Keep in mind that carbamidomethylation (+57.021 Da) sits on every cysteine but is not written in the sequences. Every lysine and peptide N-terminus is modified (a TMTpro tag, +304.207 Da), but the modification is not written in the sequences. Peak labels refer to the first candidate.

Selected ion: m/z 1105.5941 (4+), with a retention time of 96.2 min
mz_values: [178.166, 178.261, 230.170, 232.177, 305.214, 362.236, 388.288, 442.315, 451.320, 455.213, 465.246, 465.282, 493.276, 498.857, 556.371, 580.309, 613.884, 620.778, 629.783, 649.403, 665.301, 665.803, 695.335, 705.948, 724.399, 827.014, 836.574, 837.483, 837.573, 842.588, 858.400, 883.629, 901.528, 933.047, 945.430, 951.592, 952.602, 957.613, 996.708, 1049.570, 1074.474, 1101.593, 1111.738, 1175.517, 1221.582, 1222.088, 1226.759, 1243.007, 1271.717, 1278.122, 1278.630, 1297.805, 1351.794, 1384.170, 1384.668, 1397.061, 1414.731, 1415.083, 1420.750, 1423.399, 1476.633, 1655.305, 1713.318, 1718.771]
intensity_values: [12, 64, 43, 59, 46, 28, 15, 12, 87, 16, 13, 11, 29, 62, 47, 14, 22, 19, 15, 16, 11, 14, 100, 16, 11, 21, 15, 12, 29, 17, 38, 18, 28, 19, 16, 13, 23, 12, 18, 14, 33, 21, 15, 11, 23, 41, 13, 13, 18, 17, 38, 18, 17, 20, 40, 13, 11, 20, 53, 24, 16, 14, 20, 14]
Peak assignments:
whole tag 305.21
b1 362.24
y2 2+ 442.32
y1 451.32
int. EPVE 455.21
a2 465.28
b2 493.28
y3 2+ 498.86
y4 2+ 556.37
b3 580.31
y5 2+ 613.88
y6 2+ 649.40
b4 695.34
y7 2+ 705.95
int. PVERLE 724.40
y9 2+ 827.01
b5 858.40
y2 883.63
y11 2+ 933.05
b6 945.43
y3 996.71
b7 1074.47
y4 1111.74
b8 1175.52
b19 2+ 1221.58
b19 2+ M+1 1222.09
y5 1226.76
b20 2+ 1278.12
b20 2+ M+1 1278.63
y6 1297.81
b22 2+ 1384.17
b22 2+ M+1 1384.67
b13 1718.77
Rank 1: GMSDYSETTAEIEPVERLEIPDLELADDLKK - 99%
Modifications: only the fixed ones | Precursor mass error: +5.4 ppm | Backbone bonds with an ion: 19 of 30 | Taxon: Mus musculus | Order not fixed by the main ion series: T9-E13, P14-E19, P21-D22, L23-E24

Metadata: Material from Mus musculus was analysed. The sample: material: heart. Digestion of the proteins employed trypsin. Spectra were acquired by HCD fragmentation; the instrument was Orbitrap Fusion Lumos.